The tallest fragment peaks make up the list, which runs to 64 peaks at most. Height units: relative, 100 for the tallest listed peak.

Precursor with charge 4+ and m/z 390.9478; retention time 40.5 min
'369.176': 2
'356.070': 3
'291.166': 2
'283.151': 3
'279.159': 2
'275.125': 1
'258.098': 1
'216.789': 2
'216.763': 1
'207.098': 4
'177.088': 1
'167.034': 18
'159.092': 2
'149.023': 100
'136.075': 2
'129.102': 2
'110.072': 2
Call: HHPDLHLWAYSGK
Confidence in the match: 90%
Other possibilities: n/a
Elemental formula: C73H101N21O18
Theoretical neutral mass: 1559.7633 Da
Matched intensity: 8%
Bonds covered: 3 of 12
Protein: PHD finger protein 20-like protein 1 (Phf20l1, Q8CCJ9)
Neutral mass: 1559.762 Da
Matched peaks: y3 (291.166), b2 (275.125), b6++ (369.176), y1-H2O (129.102), Imm-H (110.072), Imm-Y (136.075), Imm-W (159.092)

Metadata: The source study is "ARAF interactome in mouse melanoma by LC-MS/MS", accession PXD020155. The sample is from Mus musculus. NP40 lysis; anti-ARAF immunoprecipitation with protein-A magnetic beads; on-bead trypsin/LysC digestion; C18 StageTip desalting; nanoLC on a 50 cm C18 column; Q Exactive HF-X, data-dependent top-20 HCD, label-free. Recorded for this sample: strain: NRAS-mutated mouse melanoma cells; material: cultured melanoma cells; medium: HAM F-12 with 10% fetal bovine serum; extract: anti-ARAF immunoprecipitation, on-bead tryptic digest. The digesting enzyme was trypsin. The instrument was Q Exactive HF-X, and the fragmentation method was HCD.